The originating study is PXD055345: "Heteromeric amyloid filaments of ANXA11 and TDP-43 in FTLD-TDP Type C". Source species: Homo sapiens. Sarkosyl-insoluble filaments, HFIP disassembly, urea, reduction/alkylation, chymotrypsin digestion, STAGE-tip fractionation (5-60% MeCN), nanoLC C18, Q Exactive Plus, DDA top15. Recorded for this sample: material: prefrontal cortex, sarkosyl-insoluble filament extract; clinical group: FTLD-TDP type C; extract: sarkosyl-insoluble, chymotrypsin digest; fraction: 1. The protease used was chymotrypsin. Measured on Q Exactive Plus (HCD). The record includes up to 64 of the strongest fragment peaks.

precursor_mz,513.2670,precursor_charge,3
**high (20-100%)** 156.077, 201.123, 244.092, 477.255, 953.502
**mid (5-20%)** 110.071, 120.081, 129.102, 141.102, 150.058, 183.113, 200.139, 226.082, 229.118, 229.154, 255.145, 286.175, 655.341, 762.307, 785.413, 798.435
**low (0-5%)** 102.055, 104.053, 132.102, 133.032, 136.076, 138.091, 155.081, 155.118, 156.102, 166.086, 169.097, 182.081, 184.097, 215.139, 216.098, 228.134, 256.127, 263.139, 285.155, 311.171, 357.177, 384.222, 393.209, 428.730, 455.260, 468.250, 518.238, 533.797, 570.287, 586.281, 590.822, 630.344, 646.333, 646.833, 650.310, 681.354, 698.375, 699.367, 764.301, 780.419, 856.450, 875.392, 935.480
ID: DLENLPASKDSIVH (prob. 99%)
Modified residues: none
Molecular formula: C66H108N18O24
Monoisotopic mass: 1536.7784 Da
Error: +0.5 ppm
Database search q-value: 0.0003
From protein: Actin-related protein 2/3 complex subunit 2 (ARPC2, O15144)
Stretches of unproven order: D1-L2, S11-I12
Annotation:
a2+	201.123
y1+	156.077
y9++	477.255
y9+	953.502
int(EN)	244.092
b2+	229.118
Imm-H	110.071
int(EN-H2O)	226.082
y2+	255.145
int(PA-CO)	141.102
y12++	655.341
y7+	785.413
y4++	228.134
Imm-E	102.055
y12-H2O++ isotope	646.833
y5+	570.287
y12-H2O++	646.333
y10++	533.797
y8++	428.730
int(LEN)	357.177
y8+	856.450
int(PA)	169.097
y4+	455.260
y9-H2O++	468.250
int(PASK)	384.222
y11++	590.822
y7++	393.209
y6-NH3+	681.354
y6+	698.375
int(PAS)	256.127
int(PASKDS)	586.281
int(EN-CO)	216.098